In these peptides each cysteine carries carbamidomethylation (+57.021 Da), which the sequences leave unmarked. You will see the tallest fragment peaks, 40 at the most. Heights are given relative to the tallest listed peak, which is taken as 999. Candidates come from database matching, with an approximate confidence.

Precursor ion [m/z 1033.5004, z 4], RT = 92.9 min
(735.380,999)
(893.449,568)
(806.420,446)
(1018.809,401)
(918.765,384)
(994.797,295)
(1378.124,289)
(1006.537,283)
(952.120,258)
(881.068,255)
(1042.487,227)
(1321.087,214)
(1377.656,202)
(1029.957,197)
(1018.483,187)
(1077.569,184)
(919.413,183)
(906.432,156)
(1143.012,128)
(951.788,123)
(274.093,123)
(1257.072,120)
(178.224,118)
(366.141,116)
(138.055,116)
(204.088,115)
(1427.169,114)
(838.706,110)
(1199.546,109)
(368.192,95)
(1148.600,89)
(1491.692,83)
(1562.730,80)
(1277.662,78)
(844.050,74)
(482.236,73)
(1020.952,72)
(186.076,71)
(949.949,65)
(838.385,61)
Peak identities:
y4	482.236
y7	735.380
y7++	368.192
y8	806.420
y9	893.449
y10	1006.537
y11	1077.569
y12	1148.600
y13	1277.662
b15++	906.432
b16++	949.949
b17++	1029.957
b19++	1143.012
b20++	1199.546
b21++	1257.072
b21+++	838.385
b22++	1321.087
b22+++	881.068
b23++	1377.656
b23+++	918.765
b24++	1427.169
b24+++	951.788
b25++	1491.692
b25+++	994.797
b26+++	1018.483
b27++	1562.730
b17-H2O++	1020.952
b24+++ iso1	952.120
b26+++ iso1	1018.809
Peptide: LMVESHHSLRDDYEVSCPELDQLVEAALSAPGVYGSR as its M+1 isotope
ID confidence: 0.90
Other contenders: n/a
Calculated monoisotopic mass: 4128.9521 Da; Bonds covered: 16 of 36; Stretches of unproven order: L1-V15, P18-E19, P31-V33, Y34-R37

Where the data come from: Enzymatic digestion was performed using trypsin. Instrument and fragmentation method: Orbitrap Fusion Lumos, HCD.